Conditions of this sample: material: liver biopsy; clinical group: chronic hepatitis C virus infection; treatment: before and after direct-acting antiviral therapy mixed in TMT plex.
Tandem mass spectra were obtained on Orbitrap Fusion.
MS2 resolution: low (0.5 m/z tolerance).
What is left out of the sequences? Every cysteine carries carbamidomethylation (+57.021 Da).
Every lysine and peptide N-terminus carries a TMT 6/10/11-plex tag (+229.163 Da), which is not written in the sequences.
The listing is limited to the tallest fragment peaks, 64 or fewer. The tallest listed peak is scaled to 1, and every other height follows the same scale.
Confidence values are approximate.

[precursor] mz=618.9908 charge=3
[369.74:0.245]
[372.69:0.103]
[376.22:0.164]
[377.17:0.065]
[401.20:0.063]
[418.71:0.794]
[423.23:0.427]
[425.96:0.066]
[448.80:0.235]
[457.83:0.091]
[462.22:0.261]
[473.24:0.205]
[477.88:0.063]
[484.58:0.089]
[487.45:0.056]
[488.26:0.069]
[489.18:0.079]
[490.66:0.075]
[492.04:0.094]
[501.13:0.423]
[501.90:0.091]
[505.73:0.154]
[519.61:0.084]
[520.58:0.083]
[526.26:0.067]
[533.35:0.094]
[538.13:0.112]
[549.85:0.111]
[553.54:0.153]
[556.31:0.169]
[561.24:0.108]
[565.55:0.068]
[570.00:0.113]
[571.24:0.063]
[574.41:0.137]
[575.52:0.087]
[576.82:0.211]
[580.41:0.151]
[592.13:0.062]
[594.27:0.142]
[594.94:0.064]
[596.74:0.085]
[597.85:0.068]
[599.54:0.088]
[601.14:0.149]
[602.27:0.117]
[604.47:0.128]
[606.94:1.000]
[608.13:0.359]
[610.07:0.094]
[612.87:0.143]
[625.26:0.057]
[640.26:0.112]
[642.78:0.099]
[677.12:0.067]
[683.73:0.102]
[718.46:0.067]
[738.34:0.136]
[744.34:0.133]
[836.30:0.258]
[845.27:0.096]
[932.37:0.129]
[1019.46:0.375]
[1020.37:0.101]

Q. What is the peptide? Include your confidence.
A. {"SGEQITSSPVS(ph)PK": "99%"}

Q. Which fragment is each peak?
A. [(376.22, "y1+"), (418.71, "y5++"), (423.23, "b6++"), (457.83, "b7-H2O++"), (462.22, "y6++"), (473.24, "y2+"), (501.13, "b8-H2O++"), (505.73, "y7++"), (549.85, "b9-H2O++"), (556.31, "y8++"), (612.87, "y9++"), (640.26, "y3+"), (642.78, "b11-H3PO4++"), (738.34, "y5-H3PO4+"), (744.34, "b5+"), (836.30, "y5+"), (932.37, "b7+"), (1019.46, "b8+"), (1020.37, "b8+ 13C")]

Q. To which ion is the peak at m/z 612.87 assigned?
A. What appears at m/z 612.87 is y9++, namely the last 9 residues (ITSSPVSPK), charge 2+.

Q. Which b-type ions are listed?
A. b5, b6, b7 and b8.

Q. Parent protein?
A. Inositol hexakisphosphate and diphosphoinositol-pentakisphosphate kinase 2 (PPIP5K2, O43314), residues 1006 to 1018.